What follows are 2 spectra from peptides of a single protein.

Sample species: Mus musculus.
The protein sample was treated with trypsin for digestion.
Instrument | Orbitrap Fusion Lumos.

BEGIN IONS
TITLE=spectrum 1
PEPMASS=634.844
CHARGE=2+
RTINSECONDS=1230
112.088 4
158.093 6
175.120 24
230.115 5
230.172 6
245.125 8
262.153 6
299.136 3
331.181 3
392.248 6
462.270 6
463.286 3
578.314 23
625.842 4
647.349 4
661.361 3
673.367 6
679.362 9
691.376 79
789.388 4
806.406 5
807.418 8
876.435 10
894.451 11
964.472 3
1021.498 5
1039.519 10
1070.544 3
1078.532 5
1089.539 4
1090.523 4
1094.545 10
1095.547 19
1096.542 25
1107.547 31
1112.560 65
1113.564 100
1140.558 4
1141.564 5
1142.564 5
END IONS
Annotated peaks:
y1 175.120
y2 262.153
y4 462.270
y6 691.376
y7 806.406
b1 392.248
b2 463.286
b3 578.314
b4 679.362
b5 807.418
b6 894.451
y1-NH3 158.093
y2-NH3 245.125
y6-H2O 673.367
b6-H2O 876.435
precursor-H2O^2 625.842
int. TQ 230.115
immonium R-NH3 112.088
Call: [TMTpro]-SADTQSISR - 0.99

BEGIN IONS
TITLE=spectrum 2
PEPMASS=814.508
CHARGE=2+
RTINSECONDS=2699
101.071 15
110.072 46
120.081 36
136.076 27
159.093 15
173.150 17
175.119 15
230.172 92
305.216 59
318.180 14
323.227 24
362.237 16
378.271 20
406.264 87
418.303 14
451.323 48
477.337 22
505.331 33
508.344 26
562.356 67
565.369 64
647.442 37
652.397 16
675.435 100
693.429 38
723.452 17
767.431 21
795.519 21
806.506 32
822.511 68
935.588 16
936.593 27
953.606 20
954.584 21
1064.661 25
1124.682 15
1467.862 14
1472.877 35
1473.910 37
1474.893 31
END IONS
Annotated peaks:
y1 451.323
y2 508.344
y3 565.369
y4 693.429
y5 806.506
b1 406.264
b2 505.331
b3 562.356
b4 675.435
b5 822.511
b6 935.588
a1 378.271
a2 477.337
a4 647.442
immonium Q 101.071
immonium F 120.081
tag ion 305.216
Call: [TMTpro]-TVGLFLQGGK[TMTpro] - 0.99

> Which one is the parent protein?
Glycerol-3-phosphate dehydrogenase, mitochondrial (Gpd2, Q64521).

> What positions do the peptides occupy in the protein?
SADTQSISR (410-418), TVGLFLQGGK (464-473).

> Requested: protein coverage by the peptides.
19/727 residues (3%).